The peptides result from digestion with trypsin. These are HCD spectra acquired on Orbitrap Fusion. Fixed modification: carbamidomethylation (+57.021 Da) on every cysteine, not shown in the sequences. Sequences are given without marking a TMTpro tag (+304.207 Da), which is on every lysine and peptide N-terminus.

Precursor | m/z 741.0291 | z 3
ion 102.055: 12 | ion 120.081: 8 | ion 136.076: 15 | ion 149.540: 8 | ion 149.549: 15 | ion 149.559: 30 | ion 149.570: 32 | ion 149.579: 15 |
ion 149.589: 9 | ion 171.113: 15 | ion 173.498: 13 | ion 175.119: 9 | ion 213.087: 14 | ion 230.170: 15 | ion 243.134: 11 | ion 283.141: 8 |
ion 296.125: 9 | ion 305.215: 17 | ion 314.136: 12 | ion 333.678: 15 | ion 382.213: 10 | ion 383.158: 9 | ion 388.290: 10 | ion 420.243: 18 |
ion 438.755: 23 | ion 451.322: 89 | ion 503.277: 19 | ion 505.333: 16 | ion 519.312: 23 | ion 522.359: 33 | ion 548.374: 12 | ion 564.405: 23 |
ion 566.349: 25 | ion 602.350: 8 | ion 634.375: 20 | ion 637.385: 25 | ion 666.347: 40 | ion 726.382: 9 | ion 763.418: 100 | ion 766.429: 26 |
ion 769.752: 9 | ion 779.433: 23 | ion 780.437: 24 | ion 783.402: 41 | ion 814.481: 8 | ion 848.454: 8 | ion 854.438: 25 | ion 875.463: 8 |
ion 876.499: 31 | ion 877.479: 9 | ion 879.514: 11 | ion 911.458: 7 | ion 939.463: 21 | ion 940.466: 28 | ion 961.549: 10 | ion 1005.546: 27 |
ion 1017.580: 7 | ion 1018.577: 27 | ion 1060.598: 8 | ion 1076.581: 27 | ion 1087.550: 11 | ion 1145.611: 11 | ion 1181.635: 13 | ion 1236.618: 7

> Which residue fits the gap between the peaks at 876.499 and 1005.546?
A difference of 129.047 is observed; it matches glutamate (E), residue mass 129.043.

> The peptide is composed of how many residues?
Residues: 14.

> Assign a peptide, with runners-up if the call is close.
#1 TVEEIEACMAGCDK (confidence 99%)

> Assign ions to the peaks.
102.055: Imm-E, 305.215: tag ion, 451.322: y1, 505.333: b2, 566.349: y2, 634.375: b3, 726.382: y3, 763.418: b4, 783.402: y4, 854.438: y5, 876.499: b5, 1005.546: b6, 1076.581: b7, 1236.618: b8
Likely interfering peptide: DVM[Oxidation]ICPDTSLEDAK (3+, m/z 740.05): 519.312: b2, 522.359: y2, 637.385: y3, 666.347: b3, 766.429: y4, 779.433: b4, 879.514: y5, 939.463: b5